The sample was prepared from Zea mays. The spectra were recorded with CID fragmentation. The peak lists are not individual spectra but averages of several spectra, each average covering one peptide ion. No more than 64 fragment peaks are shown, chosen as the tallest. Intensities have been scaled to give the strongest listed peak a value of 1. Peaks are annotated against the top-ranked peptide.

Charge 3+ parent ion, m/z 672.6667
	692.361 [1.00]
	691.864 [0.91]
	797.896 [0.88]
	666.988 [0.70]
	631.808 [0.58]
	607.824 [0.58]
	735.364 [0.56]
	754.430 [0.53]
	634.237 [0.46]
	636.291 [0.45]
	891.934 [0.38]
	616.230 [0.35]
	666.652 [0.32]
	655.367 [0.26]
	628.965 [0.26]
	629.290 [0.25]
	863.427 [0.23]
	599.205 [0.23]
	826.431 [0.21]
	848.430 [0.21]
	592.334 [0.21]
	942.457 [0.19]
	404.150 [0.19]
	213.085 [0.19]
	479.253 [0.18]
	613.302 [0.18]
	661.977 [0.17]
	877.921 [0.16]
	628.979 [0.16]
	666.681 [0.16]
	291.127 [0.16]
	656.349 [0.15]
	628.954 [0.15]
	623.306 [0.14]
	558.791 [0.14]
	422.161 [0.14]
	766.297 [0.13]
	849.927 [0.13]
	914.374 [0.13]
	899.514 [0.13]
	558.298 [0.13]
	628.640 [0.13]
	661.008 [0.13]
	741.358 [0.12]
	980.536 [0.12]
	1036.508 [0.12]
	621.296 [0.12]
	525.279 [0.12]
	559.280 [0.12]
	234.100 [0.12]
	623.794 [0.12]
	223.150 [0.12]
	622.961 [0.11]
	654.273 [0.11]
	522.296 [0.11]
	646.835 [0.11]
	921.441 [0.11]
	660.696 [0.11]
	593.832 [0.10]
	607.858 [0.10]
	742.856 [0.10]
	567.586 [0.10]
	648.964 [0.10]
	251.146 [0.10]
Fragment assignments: 234.10 -> y2 +TN, 291.13 -> y3 +G, 422.16 -> y4 +M, 634.24 -> y6 +PD, 251.15 -> b2 +IH, 479.25 -> b4 +DL, 592.33 -> b5 +I, 899.51 -> b8 +GIH, 558.30 -> b10²⁺ +TD, 607.82 -> b11²⁺ +V, 656.35 -> b12²⁺ +P, 691.86 -> b13²⁺ +A, 797.90 -> b15²⁺ +PD, 863.43 -> b16²⁺ +M, 891.93 -> b17²⁺ +G, 942.46 -> b18²⁺ +T, 404.15 -> y4-H2O, 616.23 -> y6-H2O, 223.15 -> a2, 666.65 -> precursor-H2O³⁺, 666.99 -> precursor-NH3³⁺, 213.09 -> internal PD, 558.79 -> b10²⁺+i, 692.36 -> b13²⁺+i
Sequence: IHDLIGIHTDVPAPDMGTN (0.99)
Modifications: none; Protein: Glutamate dehydrogenase (GDH1, Q43260); Location: 128-146; Organism: Zea mays